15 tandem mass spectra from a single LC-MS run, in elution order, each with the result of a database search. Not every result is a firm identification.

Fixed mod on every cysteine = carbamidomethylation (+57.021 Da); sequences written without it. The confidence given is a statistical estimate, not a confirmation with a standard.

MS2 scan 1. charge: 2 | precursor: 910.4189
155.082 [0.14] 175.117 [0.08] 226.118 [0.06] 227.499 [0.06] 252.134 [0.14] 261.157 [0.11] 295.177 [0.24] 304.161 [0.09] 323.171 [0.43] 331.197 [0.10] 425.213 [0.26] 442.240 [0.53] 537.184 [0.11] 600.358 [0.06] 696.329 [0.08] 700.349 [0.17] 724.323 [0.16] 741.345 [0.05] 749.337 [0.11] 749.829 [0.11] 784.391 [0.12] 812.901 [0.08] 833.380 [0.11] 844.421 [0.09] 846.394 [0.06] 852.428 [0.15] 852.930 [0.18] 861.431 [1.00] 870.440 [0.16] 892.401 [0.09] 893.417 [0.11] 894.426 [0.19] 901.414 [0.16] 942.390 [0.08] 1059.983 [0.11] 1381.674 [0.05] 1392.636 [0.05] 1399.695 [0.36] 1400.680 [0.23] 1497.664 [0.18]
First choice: PGPAPSGTNVGSSGRS(+79.97)PSK
P(correct): 60%
Close rivals: PGPAPSGTNVGSS(+79.97)GRSPSK (prob. 15%); PGPAPSGTNVGS(+79.97)SGRSPSK (prob. 10%); anything else (prob. 15%)
The fragments leave the site open.
Labelled peaks under the best match:
ion	m/z
b2	155.082
int GPA	226.118
b3	252.134
a4	295.177
b4	323.171
y3	331.197
b16-H3PO4 2+	696.329
y15-H3PO4 2+	700.349
y15 2+	749.337
y17-H3PO4 2+	784.391
y18-H3PO4 2+	812.901
y17 2+	833.380
y9-H3PO4	844.421
precursor-H3PO4 2+	861.431
precursor-H2O 2+	901.414
y15-H3PO4	1399.695
y15	1497.664

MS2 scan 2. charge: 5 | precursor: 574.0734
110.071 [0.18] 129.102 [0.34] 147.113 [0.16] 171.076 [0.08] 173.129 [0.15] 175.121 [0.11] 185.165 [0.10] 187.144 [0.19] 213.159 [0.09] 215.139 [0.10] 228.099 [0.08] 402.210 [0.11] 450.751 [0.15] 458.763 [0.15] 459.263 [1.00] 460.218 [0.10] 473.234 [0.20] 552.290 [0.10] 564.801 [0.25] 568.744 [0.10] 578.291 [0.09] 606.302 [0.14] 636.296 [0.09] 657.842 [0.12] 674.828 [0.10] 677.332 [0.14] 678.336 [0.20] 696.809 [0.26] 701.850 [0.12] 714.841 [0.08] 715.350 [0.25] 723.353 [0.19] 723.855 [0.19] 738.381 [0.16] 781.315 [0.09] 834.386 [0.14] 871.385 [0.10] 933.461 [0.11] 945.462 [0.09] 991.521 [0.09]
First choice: LTVASHEEMHNTAPPGQGHR(+0.98)HGPGYGK
P(correct): 80%
Close rivals: LTVASHEEMHNTAPPGQ(+0.98)GHRHGPGYGK (prob. 10%)
The fragments leave the site open.
Labelled peaks under the best match:
ion	m/z
imm(H)	110.071
y1-H2O	129.102
y1	147.113
a2	187.144
b2	215.139
y6	578.291
y13 2+	674.828
y14-NH3 2+	714.841
y7	715.350
y14 2+	723.353
y14 2+ 13C	723.855
b7	738.381

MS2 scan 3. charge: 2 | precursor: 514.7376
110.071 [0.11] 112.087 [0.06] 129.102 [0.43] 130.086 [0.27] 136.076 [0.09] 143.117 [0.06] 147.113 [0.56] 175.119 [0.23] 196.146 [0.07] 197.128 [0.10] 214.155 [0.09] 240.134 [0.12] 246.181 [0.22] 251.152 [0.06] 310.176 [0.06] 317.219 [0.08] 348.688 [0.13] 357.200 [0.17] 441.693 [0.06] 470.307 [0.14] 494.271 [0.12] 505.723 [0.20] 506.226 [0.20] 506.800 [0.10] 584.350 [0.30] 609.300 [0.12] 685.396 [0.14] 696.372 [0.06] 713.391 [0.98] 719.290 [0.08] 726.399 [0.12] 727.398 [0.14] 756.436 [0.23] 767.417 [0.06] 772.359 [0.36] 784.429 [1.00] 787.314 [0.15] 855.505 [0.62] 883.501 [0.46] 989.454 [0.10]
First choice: QIDNPEYK plus a sodium ion in place of a proton (+21.982 Da), site not determined
P(correct): 40%
Close rivals: anything else (prob. 60%)
Labelled peaks:
ion	m/z
y1-H2O	129.102
y1-NH3	130.086
imm(Y)	136.076
y1	147.113
a2	214.155
y2	310.176
precursor-H2O 2+	505.723
precursor-NH3 2+	506.226
b6	719.290
y6	787.314

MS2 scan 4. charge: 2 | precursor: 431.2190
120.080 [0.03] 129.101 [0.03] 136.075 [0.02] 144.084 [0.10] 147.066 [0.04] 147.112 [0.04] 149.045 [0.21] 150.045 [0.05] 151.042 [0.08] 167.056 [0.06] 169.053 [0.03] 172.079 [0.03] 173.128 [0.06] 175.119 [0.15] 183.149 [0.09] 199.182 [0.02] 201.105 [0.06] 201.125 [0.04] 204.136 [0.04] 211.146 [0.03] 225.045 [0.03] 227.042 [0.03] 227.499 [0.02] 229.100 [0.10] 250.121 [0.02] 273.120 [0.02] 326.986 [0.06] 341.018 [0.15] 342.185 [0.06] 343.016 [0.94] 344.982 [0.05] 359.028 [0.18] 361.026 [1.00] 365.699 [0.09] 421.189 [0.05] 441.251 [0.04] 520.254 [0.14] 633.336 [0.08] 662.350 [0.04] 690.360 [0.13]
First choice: PFPVMDR
P(correct): 30%
Close rivals: anything else (prob. 70%)
Labelled peaks:
ion	m/z
imm(F)	120.080
y1	175.119
y2-NH3	273.120
b3	342.185
y3	421.189
b4	441.251
y4	520.254

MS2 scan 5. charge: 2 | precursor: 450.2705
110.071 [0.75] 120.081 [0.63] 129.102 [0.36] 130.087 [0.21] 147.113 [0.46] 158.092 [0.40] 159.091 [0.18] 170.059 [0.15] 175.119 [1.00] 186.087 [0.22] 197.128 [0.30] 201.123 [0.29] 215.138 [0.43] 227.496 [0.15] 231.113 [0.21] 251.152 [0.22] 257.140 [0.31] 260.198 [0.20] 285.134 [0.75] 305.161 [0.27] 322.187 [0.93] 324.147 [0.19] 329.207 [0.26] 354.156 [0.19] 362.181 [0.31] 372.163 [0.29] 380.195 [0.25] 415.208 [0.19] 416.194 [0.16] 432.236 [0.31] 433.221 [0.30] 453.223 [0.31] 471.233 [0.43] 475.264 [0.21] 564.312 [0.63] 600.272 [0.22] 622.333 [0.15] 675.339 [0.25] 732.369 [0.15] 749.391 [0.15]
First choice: ELHLFLK
P(correct): 95%
Labelled peaks:
ion	m/z
imm(H)	110.071
imm(F)	120.081
y1-H2O	129.102
y1-NH3	130.087
y1	147.113
a2	215.138
y2	260.198
y5 2+	329.207
b3-H2O	362.181
b3	380.195
b4-H2O	475.264
b5-H2O	622.333

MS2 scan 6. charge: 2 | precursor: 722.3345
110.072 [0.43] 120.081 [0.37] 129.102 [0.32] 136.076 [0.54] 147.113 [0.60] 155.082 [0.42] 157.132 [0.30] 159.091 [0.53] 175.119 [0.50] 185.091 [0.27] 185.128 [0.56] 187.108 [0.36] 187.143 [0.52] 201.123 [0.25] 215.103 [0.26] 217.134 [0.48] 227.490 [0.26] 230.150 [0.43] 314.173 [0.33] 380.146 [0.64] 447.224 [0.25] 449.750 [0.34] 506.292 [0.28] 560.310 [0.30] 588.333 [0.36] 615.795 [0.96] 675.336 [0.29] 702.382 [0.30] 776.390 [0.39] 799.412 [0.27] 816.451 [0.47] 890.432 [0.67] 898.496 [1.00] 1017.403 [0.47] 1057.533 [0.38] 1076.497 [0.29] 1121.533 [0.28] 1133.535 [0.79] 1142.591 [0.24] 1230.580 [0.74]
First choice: LAEISLGMDDETK plus a sodium ion in place of a proton (+21.982 Da), site not determined
P(correct): 40%
Close rivals: anything else (prob. 60%)
Labelled peaks:
ion	m/z
y1-H2O	129.102
y1	147.113
a2	157.132
b2	185.128
y2-H2O	230.150
b3	314.173
y9	1017.403

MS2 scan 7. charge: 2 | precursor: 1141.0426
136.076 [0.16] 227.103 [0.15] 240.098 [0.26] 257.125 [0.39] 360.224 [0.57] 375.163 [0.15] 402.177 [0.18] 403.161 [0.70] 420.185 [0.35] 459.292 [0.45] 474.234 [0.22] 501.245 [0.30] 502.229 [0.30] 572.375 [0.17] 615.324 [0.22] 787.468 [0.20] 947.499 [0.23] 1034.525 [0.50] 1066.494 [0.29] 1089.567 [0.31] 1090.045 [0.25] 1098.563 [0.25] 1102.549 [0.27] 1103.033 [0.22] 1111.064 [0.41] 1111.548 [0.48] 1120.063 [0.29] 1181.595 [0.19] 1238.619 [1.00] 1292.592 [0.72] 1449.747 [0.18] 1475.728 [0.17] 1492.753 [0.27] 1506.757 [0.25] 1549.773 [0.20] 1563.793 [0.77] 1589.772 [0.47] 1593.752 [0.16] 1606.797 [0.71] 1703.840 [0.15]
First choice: IPEQGYSTLPEPCPVRDPEP
P(correct): 60%
Close rivals: anything else (prob. 40%)
Labelled peaks:
ion	m/z
imm(Y)	136.076
y2-H2O	227.103
y9	1066.494
y11	1292.592
y14	1593.752

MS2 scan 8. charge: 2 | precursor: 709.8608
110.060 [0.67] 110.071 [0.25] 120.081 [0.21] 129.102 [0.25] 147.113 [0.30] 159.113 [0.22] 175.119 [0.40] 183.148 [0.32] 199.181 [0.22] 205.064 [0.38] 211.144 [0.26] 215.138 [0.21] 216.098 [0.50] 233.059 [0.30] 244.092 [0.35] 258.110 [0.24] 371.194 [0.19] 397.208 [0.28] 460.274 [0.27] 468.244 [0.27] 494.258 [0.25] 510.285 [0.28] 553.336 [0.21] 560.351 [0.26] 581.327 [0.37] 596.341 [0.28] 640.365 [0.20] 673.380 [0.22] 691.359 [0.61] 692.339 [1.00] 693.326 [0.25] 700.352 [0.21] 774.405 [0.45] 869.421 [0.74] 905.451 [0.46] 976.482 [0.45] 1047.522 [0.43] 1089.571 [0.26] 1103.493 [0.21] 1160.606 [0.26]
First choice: QELAAMASELQAR selected as M+1
P(correct): 99%
Labelled peaks:
ion	m/z
y1	175.119
b2	258.110
b3	371.194
precursor-H2O 2+	700.352
y7	774.405
y8	905.451
y9	976.482
y10	1047.522
y11	1160.606

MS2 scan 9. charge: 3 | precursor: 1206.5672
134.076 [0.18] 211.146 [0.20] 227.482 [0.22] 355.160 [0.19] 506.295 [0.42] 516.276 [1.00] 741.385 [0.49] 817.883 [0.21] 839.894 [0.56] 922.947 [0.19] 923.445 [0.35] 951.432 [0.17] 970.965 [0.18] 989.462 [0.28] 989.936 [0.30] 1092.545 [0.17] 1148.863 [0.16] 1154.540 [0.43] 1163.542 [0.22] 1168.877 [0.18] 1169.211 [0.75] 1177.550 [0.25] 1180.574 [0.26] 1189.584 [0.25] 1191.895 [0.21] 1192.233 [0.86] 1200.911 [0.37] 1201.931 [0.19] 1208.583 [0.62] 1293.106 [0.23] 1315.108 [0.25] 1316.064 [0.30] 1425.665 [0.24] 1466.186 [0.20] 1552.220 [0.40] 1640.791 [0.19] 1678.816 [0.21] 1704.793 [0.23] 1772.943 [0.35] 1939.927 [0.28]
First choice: IPEQGYSTLPEPCPVRDPEPVYTNVPQPGNTK + a calcium ion in place of two protons (+37.947 Da) (site open)
P(correct): 40%
Close rivals: anything else (prob. 60%)
Labelled peaks:
ion	m/z
b2	211.146
int PEQ	355.160
y5	516.276
y7	741.385
y15 2+	839.894
y31 3+	1168.877
precursor-NH3 3+	1200.911
y23 2+	1315.108
b17	1939.927

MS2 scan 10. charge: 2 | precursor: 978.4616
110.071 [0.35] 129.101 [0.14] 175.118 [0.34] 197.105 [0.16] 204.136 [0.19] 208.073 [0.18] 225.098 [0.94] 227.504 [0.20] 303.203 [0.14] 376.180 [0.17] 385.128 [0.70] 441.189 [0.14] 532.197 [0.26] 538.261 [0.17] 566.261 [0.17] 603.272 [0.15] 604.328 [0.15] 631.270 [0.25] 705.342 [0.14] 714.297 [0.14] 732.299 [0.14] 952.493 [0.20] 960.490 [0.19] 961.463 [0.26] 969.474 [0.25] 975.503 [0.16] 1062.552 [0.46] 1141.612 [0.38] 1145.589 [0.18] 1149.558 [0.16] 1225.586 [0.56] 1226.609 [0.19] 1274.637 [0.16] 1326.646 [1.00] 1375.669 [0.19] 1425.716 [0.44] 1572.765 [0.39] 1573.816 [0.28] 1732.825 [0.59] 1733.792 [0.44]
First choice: unidentified

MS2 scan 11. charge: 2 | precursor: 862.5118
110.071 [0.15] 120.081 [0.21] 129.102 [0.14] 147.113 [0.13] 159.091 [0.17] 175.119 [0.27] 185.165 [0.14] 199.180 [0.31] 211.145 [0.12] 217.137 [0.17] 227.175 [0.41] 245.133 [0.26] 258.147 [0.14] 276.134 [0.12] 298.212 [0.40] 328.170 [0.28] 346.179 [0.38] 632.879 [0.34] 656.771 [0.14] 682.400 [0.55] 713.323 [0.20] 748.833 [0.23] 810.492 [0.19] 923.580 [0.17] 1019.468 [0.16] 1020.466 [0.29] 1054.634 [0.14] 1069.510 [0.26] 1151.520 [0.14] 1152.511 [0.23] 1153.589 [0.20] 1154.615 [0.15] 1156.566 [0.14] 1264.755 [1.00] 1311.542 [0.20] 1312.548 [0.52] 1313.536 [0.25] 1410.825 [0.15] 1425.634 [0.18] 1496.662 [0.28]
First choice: MLTLPLMLKPGKPAGR selected as M+1
P(correct): 99%
Labelled peaks:
ion	m/z
y1	175.119
a2	217.137
b2	245.133
b3-H2O	328.170
b3	346.179
y12 2+	632.879
y7	682.400
y8	810.492
y9	923.580
y12	1264.755

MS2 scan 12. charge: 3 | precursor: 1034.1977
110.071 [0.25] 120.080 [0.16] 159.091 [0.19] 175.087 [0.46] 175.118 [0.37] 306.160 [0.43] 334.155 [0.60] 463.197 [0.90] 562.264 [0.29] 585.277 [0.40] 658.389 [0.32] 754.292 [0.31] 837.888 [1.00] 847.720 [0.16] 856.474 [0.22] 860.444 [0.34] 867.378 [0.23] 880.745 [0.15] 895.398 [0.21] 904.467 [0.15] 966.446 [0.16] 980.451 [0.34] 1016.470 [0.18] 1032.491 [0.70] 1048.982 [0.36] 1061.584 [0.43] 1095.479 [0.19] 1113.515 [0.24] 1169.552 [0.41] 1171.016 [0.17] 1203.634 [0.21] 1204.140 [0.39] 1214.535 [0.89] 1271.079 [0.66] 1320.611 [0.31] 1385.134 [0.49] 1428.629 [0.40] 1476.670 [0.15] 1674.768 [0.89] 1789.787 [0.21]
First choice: WLQEHPESAYNLVNSPHLKPAWVLDR selected as M+1
P(correct): 55%
Close rivals: anything else (prob. 45%)
Labelled peaks:
ion	m/z
imm(H)	110.071
imm(W)	159.091
y1	175.118
y7	856.474
y21 2+	1203.634
y21 2+ 13C	1204.140

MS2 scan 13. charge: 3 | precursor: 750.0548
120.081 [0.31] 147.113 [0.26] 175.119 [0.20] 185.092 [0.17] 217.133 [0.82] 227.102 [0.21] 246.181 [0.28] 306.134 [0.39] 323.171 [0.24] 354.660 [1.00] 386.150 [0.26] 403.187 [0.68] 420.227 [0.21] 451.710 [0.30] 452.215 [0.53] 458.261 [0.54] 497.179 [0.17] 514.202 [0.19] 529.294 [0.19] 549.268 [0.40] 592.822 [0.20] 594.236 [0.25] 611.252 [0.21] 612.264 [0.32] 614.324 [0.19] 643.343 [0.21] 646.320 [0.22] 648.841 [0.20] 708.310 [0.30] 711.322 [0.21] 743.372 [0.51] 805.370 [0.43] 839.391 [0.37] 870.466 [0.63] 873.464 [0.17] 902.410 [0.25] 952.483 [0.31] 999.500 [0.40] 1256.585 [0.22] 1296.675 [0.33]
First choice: (+26.02)-VDGGGAEVQLPSLEGGLNAPDVK
P(correct): 65%
Close rivals: anything else (prob. 35%)
Labelled peaks:
ion	m/z
y1	147.113
y2	246.181
y4	458.261
y5	529.294
b7	612.264
y6	643.343
y13 2+	648.841
b8	711.322
b9	839.391
y9	870.466
b10	952.483
y10	999.500
y13	1296.675

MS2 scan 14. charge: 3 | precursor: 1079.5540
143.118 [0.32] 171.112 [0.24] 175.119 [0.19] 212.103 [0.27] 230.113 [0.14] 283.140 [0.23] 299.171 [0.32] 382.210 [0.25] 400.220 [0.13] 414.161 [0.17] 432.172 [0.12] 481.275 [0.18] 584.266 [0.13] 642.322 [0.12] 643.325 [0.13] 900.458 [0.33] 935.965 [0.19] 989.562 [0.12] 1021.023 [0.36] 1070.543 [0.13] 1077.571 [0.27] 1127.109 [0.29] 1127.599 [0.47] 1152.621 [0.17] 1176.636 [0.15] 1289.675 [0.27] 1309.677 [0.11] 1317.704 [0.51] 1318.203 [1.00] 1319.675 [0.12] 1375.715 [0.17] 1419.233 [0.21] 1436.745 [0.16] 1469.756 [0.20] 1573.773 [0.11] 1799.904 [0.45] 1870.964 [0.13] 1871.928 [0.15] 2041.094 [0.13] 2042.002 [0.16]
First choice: GIQTSDPN(+0.98)AVVIGLAPEHFHYQILNQAFR
P(correct): 95%
Labelled peaks:
ion	m/z
a2	143.118
b2	171.112
y1	175.119
int QT-H2O	212.103
int QT	230.113
b3	299.171
b4-H2O	382.210
b4	400.220
int QTSD	432.172
b6-H2O	584.266
y14 2+	900.458
y15 2+	935.965
y8	989.562
y17 2+	1021.023
y18 2+	1077.571
y19 2+	1127.109
y9	1152.621
y20 2+	1176.636
y10	1289.675
y23-NH3 2+	1309.677
y23 2+	1318.203
y24 2+	1375.715
y25 2+	1419.233
y11	1436.745
y26 2+	1469.756
y12	1573.773
y14	1799.904
y15	1870.964

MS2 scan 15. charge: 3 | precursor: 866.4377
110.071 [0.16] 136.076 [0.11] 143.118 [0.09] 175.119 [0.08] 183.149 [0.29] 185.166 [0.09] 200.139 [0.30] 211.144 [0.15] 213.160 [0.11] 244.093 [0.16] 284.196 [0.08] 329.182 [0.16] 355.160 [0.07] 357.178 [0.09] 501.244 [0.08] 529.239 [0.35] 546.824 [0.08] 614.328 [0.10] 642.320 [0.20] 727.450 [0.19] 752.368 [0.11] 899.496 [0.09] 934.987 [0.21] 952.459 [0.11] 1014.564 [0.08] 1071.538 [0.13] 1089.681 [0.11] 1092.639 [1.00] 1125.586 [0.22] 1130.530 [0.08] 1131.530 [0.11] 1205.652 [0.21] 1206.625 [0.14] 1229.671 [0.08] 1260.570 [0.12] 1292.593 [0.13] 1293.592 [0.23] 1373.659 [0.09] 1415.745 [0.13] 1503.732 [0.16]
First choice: GEGIVN(+0.98)GTPEQVWDCVKPLAGTLR
P(correct): 85%
Close rivals: anything else (prob. 15%)
Labelled peaks:
ion	m/z
y1	175.119
b3	244.093
a4	329.182
b4	357.178
y7	727.450
y16 2+	934.987
y19 2+	1071.538
y11	1229.671
y12	1415.745

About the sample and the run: Species: Bos taurus. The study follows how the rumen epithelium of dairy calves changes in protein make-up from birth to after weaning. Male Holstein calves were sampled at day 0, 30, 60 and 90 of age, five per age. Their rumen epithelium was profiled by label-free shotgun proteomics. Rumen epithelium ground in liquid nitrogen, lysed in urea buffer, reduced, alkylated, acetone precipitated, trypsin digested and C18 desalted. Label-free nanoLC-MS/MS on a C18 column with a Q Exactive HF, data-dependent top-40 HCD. Experimental condition: strain: Holstein; material: rumen epithelium. Enzyme used for proteolysis: trypsin. MS2 spectra: HCD, acquired on Q Exactive HF.